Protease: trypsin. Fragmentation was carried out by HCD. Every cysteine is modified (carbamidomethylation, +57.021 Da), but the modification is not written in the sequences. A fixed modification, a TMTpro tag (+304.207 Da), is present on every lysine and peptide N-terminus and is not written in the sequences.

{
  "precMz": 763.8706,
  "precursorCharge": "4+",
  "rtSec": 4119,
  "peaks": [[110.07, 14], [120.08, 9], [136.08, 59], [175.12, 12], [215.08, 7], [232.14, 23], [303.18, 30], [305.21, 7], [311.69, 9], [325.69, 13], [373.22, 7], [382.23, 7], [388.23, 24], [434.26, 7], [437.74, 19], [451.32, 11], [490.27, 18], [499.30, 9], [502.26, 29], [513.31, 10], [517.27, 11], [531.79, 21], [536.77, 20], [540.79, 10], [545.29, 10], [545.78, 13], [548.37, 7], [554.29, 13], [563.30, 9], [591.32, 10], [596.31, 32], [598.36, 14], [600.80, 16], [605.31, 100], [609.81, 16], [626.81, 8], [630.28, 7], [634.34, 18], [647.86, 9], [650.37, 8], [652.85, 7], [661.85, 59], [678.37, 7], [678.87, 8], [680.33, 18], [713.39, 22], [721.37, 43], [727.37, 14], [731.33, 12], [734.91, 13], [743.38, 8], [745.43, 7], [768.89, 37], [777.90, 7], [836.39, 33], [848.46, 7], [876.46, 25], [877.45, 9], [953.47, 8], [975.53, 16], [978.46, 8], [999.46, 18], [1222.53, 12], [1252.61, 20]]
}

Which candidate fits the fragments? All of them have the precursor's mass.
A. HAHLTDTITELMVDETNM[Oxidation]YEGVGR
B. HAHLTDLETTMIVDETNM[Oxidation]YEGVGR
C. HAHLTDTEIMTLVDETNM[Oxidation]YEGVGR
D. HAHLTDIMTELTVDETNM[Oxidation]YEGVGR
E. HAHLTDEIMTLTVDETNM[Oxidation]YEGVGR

Chosen: C (HAHLTDTEIMTLVDETNM[Oxidation]YEGVGR).

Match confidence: very strong
Peaks accounted for: 175.12 y1, 232.14 y2, 388.23 y4, 517.27 y5, 680.33 y6, 513.31 b2, 650.37 b3, 325.69 b3²⁺, 382.23 b4²⁺, 490.27 b6²⁺, 540.79 b7²⁺, 605.31 b8²⁺, 661.85 b9²⁺, 727.37 b10²⁺, 777.90 b11²⁺, 978.46 y9-CH4SO, 1222.53 y11-CH4SO, 373.22 b4-H2O²⁺, 531.79 b7-H2O²⁺, 596.31 b8-H2O²⁺, 652.85 b9-H2O²⁺, 768.89 b11-H2O²⁺, 110.07 imm. H, 136.08 imm. Y, 305.21 intact tag